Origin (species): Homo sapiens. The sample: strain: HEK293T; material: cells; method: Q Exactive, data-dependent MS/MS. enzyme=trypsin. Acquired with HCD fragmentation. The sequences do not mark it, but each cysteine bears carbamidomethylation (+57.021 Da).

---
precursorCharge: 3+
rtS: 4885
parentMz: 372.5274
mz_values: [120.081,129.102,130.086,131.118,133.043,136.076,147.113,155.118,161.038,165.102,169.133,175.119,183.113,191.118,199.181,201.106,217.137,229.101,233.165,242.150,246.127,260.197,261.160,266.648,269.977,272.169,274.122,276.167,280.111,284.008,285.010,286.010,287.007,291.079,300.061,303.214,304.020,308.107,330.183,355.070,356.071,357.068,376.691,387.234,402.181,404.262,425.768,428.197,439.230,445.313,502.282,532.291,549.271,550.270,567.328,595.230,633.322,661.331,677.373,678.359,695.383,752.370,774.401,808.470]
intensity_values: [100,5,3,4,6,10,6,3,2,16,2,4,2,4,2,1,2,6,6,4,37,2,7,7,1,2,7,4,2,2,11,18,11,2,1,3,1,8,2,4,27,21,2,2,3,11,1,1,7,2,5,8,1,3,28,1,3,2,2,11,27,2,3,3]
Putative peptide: FCLQYTRK
How sure: firm, 99%
Bonds covered: 6 of 7
Protein: Eukaryotic translation initiation factor 3 subunit A (EIF3A, Q14152)
Protein positions: 184-191
Species: Homo sapiens
Assignments:
- 120.081: immonium F
- 246.127: int CL-CO
- 567.328: y4
- 695.383: y5
- 404.262: y3
- 678.359: y5-NH3
- 136.076: immonium Y
- 308.107: b2
- 274.122: int CL
- 133.043: immonium C(cam)
- 147.113: y1
- 129.102: y1-H2O
- 242.150: int LQ
- 402.181: int CLQ
- 130.086: y1-NH3
- 808.470: y6
- 303.214: y2
- 677.373: y5-H2O
- 280.111: a2
- 387.234: y3-NH3